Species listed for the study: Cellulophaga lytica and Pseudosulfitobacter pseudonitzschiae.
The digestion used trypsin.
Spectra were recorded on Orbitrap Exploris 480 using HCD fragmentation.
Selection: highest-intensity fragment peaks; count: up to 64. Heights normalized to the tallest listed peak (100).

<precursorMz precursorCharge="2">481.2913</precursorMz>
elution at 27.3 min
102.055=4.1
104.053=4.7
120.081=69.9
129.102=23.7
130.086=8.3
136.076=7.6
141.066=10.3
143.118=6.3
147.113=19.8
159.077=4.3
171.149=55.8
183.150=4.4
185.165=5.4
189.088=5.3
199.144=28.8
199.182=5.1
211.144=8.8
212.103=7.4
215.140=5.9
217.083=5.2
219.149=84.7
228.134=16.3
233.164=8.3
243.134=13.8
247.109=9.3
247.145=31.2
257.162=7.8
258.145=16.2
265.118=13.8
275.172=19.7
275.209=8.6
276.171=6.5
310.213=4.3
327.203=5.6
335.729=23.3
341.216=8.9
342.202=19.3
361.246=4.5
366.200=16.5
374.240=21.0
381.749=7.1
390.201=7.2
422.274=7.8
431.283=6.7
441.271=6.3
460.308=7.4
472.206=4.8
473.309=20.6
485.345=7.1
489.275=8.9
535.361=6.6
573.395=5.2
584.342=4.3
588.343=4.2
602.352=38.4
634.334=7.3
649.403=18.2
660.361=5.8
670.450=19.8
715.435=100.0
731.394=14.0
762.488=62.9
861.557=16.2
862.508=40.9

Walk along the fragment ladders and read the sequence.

In neutral form, the 2+ precursor at m/z 481.2913 has a mass of 960.568 Da.

y series, read from the C-terminus, beginning at water plus a proton (19.018):
y1 147.113: +128.095 = K
y2 275.172: +128.059 = Q
y3 374.240: +99.068 = V
y4 473.309: +99.069 = V
y5 602.352: +129.043 = E
y6 715.435: +113.083 = L/I
y7 862.508: +147.073 = F
Difference between MH+ and the last y ion: 99.07 = V

b-ion ladder, read starting at the N-terminus, from a single proton (1.007):
b2 247.145: +246.138 = a gap that could be F + V
b4 489.275: +242.130 = a gap that could be E + L/I, or K + N
b5 588.343: +99.068 = V
Taking water and the last b ion from MH+ leaves 355.22 = a gap of unknown composition

Result: VFLEVVQK, 960.564 Da (calculated). These steps cannot tell L from I.

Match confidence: confident, 99%
Peaks accounted for: 715.435 y6; 219.149 a2; 120.081 imm F; 171.149 VV-CO internal; 862.508 y7; 602.352 y5; 247.145 b2; 199.144 VV internal; 129.102 y1-H2O; 374.240 y3; 473.309 y4; 147.113 y1; 275.172 y2; 342.202 LEV internal; 228.134 VQ internal; 258.145 y2-NH3; 243.134 LE internal; 489.275 b4; 130.086 y1-NH3; 257.162 y2-H2O; 390.201 FLE internal; 441.271 LEVV internal; 215.140 LE-CO internal; 327.203 VVQ internal; 584.342 y5-H2O; 588.343 b5; 102.055 imm E